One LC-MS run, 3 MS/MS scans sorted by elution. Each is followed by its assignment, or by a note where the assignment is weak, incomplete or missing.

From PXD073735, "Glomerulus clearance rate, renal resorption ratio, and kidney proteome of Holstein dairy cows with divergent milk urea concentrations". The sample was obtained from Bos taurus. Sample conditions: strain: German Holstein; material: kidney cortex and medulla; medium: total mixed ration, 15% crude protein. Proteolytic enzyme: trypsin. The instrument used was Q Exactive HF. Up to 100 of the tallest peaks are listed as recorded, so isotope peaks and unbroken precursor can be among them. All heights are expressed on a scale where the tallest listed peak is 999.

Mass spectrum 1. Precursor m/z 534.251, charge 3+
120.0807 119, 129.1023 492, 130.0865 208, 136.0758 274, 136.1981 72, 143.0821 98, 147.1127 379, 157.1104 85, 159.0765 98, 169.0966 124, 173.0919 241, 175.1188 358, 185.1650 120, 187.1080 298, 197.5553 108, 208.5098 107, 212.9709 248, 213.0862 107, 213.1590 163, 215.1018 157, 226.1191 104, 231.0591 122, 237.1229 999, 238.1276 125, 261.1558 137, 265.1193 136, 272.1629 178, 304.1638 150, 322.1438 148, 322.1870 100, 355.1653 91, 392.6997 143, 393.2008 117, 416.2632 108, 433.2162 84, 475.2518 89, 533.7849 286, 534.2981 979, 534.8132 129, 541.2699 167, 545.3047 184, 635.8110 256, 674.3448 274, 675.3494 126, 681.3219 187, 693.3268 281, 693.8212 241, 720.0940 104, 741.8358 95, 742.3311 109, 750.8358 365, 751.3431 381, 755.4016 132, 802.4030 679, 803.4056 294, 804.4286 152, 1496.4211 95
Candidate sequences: none found

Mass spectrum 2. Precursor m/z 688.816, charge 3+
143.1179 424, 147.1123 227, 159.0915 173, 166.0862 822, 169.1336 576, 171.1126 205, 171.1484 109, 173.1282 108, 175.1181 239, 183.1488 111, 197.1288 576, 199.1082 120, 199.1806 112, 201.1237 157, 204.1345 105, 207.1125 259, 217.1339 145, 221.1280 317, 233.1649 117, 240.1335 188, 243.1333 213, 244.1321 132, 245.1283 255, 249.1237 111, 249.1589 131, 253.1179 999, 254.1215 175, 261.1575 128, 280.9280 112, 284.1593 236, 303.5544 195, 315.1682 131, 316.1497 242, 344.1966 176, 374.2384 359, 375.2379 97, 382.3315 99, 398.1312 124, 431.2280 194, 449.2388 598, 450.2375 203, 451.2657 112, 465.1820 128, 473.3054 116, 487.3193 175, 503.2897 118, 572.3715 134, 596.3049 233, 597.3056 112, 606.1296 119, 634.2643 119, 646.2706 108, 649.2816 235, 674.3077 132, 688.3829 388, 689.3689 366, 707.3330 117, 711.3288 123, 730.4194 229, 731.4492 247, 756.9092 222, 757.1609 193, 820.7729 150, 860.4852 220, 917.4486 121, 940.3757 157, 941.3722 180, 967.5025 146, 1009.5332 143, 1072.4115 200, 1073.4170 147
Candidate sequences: unassigned

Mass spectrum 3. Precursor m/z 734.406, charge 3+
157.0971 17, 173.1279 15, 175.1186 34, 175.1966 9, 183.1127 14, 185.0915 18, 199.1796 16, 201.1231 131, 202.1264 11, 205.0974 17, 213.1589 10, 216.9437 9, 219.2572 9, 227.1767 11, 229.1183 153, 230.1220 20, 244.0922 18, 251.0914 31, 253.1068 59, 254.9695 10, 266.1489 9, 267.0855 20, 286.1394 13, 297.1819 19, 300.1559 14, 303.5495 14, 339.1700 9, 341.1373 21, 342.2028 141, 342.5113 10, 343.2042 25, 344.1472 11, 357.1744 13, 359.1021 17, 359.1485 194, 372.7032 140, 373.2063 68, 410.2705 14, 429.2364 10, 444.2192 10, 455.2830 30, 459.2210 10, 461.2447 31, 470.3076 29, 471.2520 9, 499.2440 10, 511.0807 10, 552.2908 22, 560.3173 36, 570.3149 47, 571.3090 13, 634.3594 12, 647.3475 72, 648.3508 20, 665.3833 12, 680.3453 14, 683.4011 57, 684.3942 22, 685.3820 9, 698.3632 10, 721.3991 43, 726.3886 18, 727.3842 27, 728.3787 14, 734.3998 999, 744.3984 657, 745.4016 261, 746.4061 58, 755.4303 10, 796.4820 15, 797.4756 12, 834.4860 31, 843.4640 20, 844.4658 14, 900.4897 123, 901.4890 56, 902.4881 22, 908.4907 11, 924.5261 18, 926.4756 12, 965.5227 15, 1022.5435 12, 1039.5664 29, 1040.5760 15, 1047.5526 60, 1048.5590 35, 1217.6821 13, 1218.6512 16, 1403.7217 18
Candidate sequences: unknown
Several fragments fit a peptide of similar m/z: DLLLDLIADGLFGVPSVNTAR/3 at m/z 733.74, with y1 (175.1186) | b2 (229.1183) | b3 (342.2028) | b4 (455.2830) | y4 (461.2447) | y5 (560.3173) | b5 (570.3149) | y6 (647.3475) | b6 (683.4011) | y7 (744.3984) | b7 (796.4820) | y8 (843.4640) | y9 (900.4897) | b10 (1039.5664) | y10 (1047.5526) | y14 (1403.7217)